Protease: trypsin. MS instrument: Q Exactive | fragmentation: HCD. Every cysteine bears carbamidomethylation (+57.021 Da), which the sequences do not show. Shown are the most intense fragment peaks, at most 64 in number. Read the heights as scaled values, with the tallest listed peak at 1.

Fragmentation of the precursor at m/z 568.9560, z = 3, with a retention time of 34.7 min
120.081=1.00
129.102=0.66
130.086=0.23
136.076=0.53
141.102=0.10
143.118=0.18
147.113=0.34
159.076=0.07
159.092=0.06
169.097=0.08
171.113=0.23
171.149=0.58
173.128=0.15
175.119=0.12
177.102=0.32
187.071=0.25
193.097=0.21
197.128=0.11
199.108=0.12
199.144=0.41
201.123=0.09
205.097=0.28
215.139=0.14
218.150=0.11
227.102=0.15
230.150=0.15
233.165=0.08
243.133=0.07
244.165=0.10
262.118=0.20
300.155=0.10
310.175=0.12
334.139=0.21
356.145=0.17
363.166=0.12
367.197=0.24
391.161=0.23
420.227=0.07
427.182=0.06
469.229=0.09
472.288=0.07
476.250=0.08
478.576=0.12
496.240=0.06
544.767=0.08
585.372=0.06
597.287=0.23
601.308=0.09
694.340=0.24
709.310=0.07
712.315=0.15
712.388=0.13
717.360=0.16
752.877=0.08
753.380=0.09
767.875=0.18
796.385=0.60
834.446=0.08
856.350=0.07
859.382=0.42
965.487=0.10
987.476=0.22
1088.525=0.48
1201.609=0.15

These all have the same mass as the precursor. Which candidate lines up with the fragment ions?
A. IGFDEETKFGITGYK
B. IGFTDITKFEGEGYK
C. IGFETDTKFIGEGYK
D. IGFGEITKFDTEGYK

D, namely IGFGEITKFDTEGYK.

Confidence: confident, 99%
What each peak is: y1 = 147.113, y2 = 310.175, y3 = 367.197, y4 = 496.240, y5 = 597.287, y6 = 712.315, y7 = 859.382, y8 = 987.476, y9 = 1088.525, y9(2+) = 544.767, y10 = 1201.609, y10(2+) = 601.308, y12(2+) = 694.340, y13(2+) = 767.875, y14(2+) = 796.385, b2 = 171.113, y1-H2O = 129.102, y1-NH3 = 130.086, a2 = 143.118, GE-CO internal = 159.076, GF-CO internal = 177.102, GE internal = 187.071, IT-H2O internal = 197.128, GF internal = 205.097, IT internal = 215.139, TK internal = 230.150, EI internal = 243.133, GFG internal = 262.118, GEI internal = 300.155, FGE internal = 334.139, GFGE internal = 391.161, F immonium = 120.081, Y immonium = 136.076